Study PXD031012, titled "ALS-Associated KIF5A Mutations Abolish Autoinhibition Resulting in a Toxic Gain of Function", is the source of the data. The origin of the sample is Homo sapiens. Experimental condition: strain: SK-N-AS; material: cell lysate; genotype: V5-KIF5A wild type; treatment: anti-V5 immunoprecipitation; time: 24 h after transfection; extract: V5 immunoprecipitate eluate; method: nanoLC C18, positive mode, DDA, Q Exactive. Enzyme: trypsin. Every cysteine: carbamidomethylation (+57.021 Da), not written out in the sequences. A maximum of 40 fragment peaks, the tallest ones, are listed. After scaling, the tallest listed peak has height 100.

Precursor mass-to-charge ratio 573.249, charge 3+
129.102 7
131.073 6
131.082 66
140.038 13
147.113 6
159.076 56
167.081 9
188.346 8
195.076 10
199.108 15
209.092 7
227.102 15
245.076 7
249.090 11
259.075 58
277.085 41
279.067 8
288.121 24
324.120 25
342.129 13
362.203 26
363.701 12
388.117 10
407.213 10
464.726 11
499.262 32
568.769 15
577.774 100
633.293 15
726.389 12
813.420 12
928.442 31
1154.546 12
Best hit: SAEM(ox)EPEDSGGIHSQK
Est. probability: 99%
Calculated mass: 1716.7261 Da
Bonds covered: 9 of 15
Order not shown by the fragments: S1-A2, M4-E5, P6-E7, G10-I12, S14-Q15
Fragment matches: y1 = 147.113 | y3 = 362.203 | y4 = 499.262 | y7 = 726.389 | y7^2 = 363.701 | y8 = 813.420 | y8^2 = 407.213 | y9 = 928.442 | y9^2 = 464.726 | y11 = 1154.546 | y11^2 = 577.774 | b2 = 159.076 | b3 = 288.121 | y1-18 = 129.102 | y11-18^2 = 568.769 | y12-18^2 = 633.293 | a2 = 131.082 | int(EP-28) = 199.108 | int(EP-18) = 209.092 | int(EP) = 227.102 | int(ED) = 245.076 | int(EM(ox)-28) = 249.090 | int(EM(ox)-18) = 259.075 | int(EM(ox)) = 277.085 | int(PED-18) = 324.120 | int(PED) = 342.129